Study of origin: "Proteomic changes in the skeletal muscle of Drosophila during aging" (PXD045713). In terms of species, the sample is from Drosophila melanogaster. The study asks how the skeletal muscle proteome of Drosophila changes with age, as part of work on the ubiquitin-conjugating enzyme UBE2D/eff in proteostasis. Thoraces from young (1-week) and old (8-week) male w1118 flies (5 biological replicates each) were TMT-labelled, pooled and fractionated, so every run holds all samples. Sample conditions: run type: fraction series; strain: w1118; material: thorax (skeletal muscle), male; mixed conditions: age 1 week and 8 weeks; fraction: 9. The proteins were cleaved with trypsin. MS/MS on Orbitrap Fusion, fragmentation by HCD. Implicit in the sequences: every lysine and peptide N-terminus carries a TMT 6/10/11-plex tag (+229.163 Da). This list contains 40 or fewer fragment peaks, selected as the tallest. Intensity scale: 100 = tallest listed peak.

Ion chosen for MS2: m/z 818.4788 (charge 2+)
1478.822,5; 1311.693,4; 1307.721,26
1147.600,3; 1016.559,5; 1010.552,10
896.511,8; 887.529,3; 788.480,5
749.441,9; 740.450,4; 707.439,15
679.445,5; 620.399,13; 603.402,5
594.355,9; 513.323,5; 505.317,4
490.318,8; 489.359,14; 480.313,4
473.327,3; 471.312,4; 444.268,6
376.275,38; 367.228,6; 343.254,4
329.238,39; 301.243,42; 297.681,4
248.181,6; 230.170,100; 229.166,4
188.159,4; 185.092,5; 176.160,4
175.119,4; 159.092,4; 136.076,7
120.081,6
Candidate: VPSINFEMLK (confidence 0.99)
Modifications: only the fixed ones
Elemental formula: C70[13C]8H128N14[15N]2O19S
Precursor error: -2.5 ppm
Cleavages seen: 8 of 9
Source protein: Gram-negative bacteria-binding protein 2 (GNBP2, Q9VVR4)
Taxon: Drosophila melanogaster
Observed mass: 1634.943 Da
Order taken from the database: P2-S3
Matched peaks:
230.170,intact tag
301.243,a1
329.238,b1
376.275,y1
1307.721,y9
489.359,y2
620.399,y3
1010.552,y6
749.441,y4
896.511,y5
120.081,imm. F
1016.559,b7
185.092,PS internal
513.323,b3
740.450,b5
1147.600,b8